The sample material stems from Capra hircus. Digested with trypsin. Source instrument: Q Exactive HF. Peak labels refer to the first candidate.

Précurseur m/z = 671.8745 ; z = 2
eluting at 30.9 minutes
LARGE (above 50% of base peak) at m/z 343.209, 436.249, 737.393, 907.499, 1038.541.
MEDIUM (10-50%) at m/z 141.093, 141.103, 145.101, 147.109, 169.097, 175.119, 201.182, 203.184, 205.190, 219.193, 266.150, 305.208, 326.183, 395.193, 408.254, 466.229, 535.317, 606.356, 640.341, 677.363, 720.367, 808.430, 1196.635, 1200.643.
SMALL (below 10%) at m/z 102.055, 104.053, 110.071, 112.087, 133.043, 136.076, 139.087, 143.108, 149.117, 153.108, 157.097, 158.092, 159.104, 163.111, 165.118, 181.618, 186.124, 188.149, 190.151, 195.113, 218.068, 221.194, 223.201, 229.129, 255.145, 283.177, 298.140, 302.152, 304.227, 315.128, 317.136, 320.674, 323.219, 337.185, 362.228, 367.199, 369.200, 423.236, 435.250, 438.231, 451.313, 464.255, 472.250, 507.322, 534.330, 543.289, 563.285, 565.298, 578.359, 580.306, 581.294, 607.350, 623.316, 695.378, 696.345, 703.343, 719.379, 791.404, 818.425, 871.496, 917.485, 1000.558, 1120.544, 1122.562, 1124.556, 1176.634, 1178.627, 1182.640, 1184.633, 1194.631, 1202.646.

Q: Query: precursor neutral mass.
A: The value is 1341.734 Da, the product of (m/z − 1.00728) and 2.

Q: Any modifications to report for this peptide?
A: Yes. What should be reported: an iTRAQ 8-plex tag on the N-terminus.

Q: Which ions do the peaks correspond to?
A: y1 = 175.119 | y3 = 343.209 | y4 = 472.250 | y5 = 543.289 | y6 = 640.341 | y6++ = 320.674 | y7 = 737.393 | y7++ = 369.200 | y8 = 808.430 | y9 = 907.499 | b1 = 436.249 | b2 = 535.317 | b3 = 606.356 | b6 = 871.496 | y1-NH3 = 158.092 | y2-NH3 = 229.129 | y3-NH3 = 326.183 | y6-NH3 = 623.316 | y7-H2O = 719.379 | y7-NH3 = 720.367 | y8-NH3 = 791.404 | a1 = 408.254 | a2 = 507.322 | a3 = 578.359 | internal-AP-CO = 141.103 | internal-AP = 169.097 | internal-PP = 195.113 | internal-APP = 266.150 | internal-PAE = 298.140 | internal-APPA = 337.185 | internal-PPAE = 395.193 | internal-PAEPA = 466.229 | internal-PPAEPA = 563.285 | Imm-E = 102.055 | Imm-M = 104.053 | Imm-R-NH3 = 112.087

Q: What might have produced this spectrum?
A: [iTRAQ8plex]-MVAPPAEPAR (very high)